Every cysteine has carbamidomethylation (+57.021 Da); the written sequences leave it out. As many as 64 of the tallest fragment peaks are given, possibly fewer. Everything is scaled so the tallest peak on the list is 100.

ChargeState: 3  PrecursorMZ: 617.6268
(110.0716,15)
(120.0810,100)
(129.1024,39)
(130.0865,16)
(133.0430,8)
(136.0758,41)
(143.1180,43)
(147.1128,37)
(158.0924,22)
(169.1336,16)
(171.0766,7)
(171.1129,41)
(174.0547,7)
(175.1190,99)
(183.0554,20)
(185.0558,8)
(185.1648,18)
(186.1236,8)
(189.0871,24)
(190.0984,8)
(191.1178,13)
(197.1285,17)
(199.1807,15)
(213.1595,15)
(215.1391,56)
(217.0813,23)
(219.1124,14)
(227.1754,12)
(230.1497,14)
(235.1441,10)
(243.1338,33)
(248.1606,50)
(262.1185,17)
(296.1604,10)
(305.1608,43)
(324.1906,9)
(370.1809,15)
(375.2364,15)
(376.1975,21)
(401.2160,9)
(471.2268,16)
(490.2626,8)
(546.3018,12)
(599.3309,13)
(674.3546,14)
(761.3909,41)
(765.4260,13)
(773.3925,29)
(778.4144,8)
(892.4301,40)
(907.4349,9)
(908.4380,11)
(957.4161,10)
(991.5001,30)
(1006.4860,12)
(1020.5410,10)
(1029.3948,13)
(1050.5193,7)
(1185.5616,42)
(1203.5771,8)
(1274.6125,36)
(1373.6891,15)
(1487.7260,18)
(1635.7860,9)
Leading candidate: SEFNVAW(+15.99)IDSERPER
Assignment confidence: favoured
Observed mass: 1849.859 Da
Fragment ions:
(110.0716,15) <n/a>
(120.0810,100) <imm F>
(129.1024,39) <n/a>
(130.0865,16) <n/a>
(133.0430,8) <n/a>
(136.0758,41) <n/a>
(143.1180,43) <n/a>
(147.1128,37) <n/a>
(158.0924,22) <y1-17>
(169.1336,16) <n/a>
(171.0766,7) <n/a>
(171.1129,41) <n/a>
(174.0547,7) <n/a>
(175.1190,99) <y1>
(183.0554,20) <n/a>
(185.0558,8) <n/a>
(185.1648,18) <n/a>
(186.1236,8) <n/a>
(189.0871,24) <a2>
(190.0984,8) <n/a>
(191.1178,13) <n/a>
(197.1285,17) <n/a>
(199.1807,15) <n/a>
(213.1595,15) <n/a>
(215.1391,56) <n/a>
(217.0813,23) <b2>
(219.1124,14) <n/a>
(227.1754,12) <n/a>
(230.1497,14) <n/a>
(235.1441,10) <n/a>
(243.1338,33) <n/a>
(248.1606,50) <n/a>
(262.1185,17) <n/a>
(296.1604,10) <n/a>
(305.1608,43) <n/a>
(324.1906,9) <n/a>
(370.1809,15) <n/a>
(375.2364,15) <n/a>
(376.1975,21) <n/a>
(401.2160,9) <y3>
(471.2268,16) <n/a>
(490.2626,8) <n/a>
(546.3018,12) <n/a>
(599.3309,13) <n/a>
(674.3546,14) <n/a>
(761.3909,41) <n/a>
(765.4260,13) <n/a>
(773.3925,29) <y6>
(778.4144,8) <n/a>
(892.4301,40) <n/a>
(907.4349,9) <n/a>
(908.4380,11) <n/a>
(957.4161,10) <n/a>
(991.5001,30) <n/a>
(1006.4860,12) <n/a>
(1020.5410,10) <n/a>
(1029.3948,13) <n/a>
(1050.5193,7) <n/a>
(1185.5616,42) <y9-18>
(1203.5771,8) <y9>
(1274.6125,36) <y10>
(1373.6891,15) <y11>
(1487.7260,18) <y12>
(1635.7860,9) <n/a>

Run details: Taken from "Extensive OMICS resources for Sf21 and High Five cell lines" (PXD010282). Species listed for the study: Spodoptera frugiperda and Trichoplusia ni. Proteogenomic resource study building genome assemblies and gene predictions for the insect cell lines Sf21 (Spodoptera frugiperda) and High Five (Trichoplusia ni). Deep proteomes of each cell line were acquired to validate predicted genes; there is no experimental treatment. The sample: strain: Sf21; material: cells; extract: tryptic peptides, high pH reversed-phase prefractionated; method: MaxQuant Andromeda peak list, HCD FTMS. Cleaved with trypsin. Multiply charged fragments may be listed at their singly charged m/z, since the data were charge-deconvoluted.